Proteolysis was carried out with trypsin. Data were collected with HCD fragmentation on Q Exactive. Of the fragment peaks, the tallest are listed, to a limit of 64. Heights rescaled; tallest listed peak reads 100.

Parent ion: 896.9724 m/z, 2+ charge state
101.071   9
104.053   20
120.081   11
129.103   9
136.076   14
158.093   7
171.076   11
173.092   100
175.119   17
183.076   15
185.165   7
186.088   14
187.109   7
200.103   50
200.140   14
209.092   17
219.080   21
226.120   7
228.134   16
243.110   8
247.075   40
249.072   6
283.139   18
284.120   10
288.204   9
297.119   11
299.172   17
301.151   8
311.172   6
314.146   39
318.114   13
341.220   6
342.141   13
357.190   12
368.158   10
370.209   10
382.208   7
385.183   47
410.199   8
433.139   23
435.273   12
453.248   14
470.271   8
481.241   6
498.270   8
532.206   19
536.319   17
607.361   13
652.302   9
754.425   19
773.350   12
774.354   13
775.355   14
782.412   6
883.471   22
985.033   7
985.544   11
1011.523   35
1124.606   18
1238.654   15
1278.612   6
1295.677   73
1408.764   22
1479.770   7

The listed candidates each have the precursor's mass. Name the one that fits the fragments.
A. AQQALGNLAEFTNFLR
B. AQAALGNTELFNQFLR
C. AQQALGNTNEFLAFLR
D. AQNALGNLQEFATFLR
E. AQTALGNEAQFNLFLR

Candidate D, AQNALGNLQEFATFLR. Looking at matched b and y ions, we get 4 for A, 4 for B, 4 for C, 17 for D and 5 for E.

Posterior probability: 99%
Interpreted peaks:
101.071 → imm. Q
120.081 → imm. F
158.093 → y1-NH3
173.092 → internal AT
175.119 → y1
183.076 → b2-NH3
186.088 → internal NA
200.103 → b2
200.140 → internal NL-CO
228.134 → internal NL
243.110 → internal QN
288.204 → y2
297.119 → b3-NH3
299.172 → internal NAL
314.146 → b3
357.190 → a4
368.158 → b4-NH3
385.183 → b4
435.273 → y3
470.271 → a5
481.241 → b5-NH3
498.270 → b5
536.319 → y4
607.361 → y5
652.302 → b7-NH3
754.425 → y6
782.412 → b8
883.471 → y7
1011.523 → y8
1124.606 → y9
1238.654 → y10
1295.677 → y11
1408.764 → y12